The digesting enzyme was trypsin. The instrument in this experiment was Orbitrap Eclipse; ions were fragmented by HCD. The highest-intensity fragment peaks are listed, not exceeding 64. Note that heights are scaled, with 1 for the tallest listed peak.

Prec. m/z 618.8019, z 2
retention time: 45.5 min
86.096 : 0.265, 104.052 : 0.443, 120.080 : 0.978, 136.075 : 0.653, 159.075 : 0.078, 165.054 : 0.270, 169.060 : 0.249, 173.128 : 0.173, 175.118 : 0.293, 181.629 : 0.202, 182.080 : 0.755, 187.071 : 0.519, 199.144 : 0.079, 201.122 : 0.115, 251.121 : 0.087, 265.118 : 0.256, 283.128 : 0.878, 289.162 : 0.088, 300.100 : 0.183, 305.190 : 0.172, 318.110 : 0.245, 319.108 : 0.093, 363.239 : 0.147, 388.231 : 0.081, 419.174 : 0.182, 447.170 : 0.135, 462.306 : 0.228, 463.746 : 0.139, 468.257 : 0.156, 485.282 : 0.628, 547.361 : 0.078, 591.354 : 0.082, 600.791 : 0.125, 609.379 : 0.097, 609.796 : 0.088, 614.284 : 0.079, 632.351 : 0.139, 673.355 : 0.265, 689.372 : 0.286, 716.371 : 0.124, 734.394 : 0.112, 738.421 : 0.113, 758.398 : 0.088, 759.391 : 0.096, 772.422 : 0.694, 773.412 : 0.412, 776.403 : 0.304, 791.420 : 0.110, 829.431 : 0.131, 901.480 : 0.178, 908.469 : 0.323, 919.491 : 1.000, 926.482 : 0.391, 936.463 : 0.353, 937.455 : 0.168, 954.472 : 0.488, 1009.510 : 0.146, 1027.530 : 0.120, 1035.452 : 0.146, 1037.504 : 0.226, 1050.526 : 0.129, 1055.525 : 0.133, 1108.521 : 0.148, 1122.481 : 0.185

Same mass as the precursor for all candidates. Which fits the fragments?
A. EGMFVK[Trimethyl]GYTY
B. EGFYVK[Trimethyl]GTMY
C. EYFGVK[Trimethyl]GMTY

EGMFVK[Trimethyl]GYTY, listed as A. Matched b and y ion counts: 12 for A, 4 for B and 4 for C.

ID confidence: 0.90
What each peak is: 182.08 y1, 283.13 y2, 673.36 y5, 772.42 y6, 919.49 y7, 1050.53 y8, 187.07 b2, 318.11 b3, 734.39 b6, 791.42 b7, 954.47 b8, 1055.53 b9, 265.12 y2-H2O, 901.48 y7-H2O, 169.06 b2-H2O, 300.10 b3-H2O, 447.17 b4-H2O, 716.37 b6-H2O, 936.46 b8-H2O, 937.46 b8-NH3, 1037.50 b9-H2O, 159.08 a2, 926.48 a8, 1027.53 a9, 609.80 p-H2O++, 104.05 M immonium, 120.08 F immonium, 136.08 Y immonium